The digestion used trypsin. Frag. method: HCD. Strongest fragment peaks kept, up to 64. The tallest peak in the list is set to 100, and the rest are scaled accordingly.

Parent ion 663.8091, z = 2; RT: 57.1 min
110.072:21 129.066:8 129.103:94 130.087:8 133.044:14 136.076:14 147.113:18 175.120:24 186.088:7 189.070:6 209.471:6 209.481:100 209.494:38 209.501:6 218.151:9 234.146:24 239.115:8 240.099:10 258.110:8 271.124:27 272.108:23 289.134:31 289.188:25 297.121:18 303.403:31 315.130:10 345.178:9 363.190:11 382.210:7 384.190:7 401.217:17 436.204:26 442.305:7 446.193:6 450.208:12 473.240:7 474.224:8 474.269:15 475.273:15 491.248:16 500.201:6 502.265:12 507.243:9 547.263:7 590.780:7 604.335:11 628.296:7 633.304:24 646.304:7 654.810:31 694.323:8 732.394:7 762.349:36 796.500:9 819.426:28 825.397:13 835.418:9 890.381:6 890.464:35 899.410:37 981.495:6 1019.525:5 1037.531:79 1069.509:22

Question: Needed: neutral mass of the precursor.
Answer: 1325.604 Da, which is the difference m/z − 1.00728 multiplied by 2.

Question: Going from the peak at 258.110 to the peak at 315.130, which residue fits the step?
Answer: A residue mass of 57.021, that of glycine (G), matches the observed gap of 57.020.

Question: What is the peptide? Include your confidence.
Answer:
* EQGLHEMTPER [near certain, 99%]

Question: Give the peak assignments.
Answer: 175.120 is y1 | 401.217 is y3 | 502.265 is y4 | 633.304 is y5 | 762.349 is y6 | 899.410 is y7 | 450.208 is y7^2 | 1069.509 is y9 | 258.110 is b2 | 315.130 is b3 | 694.323 is b6 | 384.190 is y3-NH3 | 590.780 is y10-NH3^2 | 240.099 is b2-H2O | 297.121 is b3-H2O | 547.263 is b5-H2O | 654.810 is precursor-H2O^2 | 110.072 is immonium H
Likely interfering peptide: C[+57.0215]KFASQIQESK/2 at m/z 663.33, with 147.113 is y1 | 234.146 is y2 | 289.134 is b2 | 363.190 is y3 | 436.204 is b3 | 491.248 is y4 | 507.243 is b4 | 604.335 is y5 | 732.394 is y6 | 819.426 is y7 | 835.418 is b7 | 890.464 is y8 | 1037.531 is y9